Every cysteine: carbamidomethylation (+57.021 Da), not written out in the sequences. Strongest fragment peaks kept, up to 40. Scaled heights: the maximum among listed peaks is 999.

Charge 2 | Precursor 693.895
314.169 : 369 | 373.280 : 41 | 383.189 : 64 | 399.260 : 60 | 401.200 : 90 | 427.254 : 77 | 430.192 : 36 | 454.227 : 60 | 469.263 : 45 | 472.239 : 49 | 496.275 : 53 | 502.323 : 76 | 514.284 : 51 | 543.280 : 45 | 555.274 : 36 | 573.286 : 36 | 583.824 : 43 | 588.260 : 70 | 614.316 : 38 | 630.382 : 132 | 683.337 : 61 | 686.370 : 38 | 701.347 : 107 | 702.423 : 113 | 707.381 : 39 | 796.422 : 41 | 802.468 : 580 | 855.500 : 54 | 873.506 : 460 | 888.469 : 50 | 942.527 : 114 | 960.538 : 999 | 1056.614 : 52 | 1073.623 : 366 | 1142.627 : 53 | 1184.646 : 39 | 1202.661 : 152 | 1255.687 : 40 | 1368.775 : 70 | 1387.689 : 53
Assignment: IAELSATAQEIIK
Probability correct: 99%
Other possibilities: nothing close
Calculated mass: 1385.7766 Da
Bonds covered: 9 of 12
Source protein: Apolipoprotein B-100 (APOB, P04114)
Residues: 4466-4478
Peak labels: 314.169 -> b3 | 373.280 -> y3 | 399.260 -> a4 | 401.200 -> internal-AELS | 427.254 -> b4 | 430.192 -> internal-TAQE | 496.275 -> b5-H2O | 502.323 -> y4 | 514.284 -> b5 | 630.382 -> y5 | 686.370 -> b7 | 802.468 -> y7 | 855.500 -> y8-H2O | 873.506 -> y8 | 942.527 -> y9-H2O | 960.538 -> y9 | 1073.623 -> y10 | 1184.646 -> y11-H2O | 1202.661 -> y11 | 1255.687 -> y12-H2O

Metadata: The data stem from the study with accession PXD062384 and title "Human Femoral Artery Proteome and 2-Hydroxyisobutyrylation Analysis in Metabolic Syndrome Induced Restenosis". Sample species: Homo sapiens. Tissue ground in liquid nitrogen, lysed in Triton X-100 buffer with protease inhibitors, acetone precipitated, trypsin digested, reduced and alkylated, desalted on Strata X SPE; Khib peptide enrichment for the modification analysis; timsTOF Pro LC-MS/MS. The sample was digested using trypsin. The spectra were recorded on timsTOF Pro. Processing: isotope clusters collapsed and converted to charge 1; other peaks left as measured.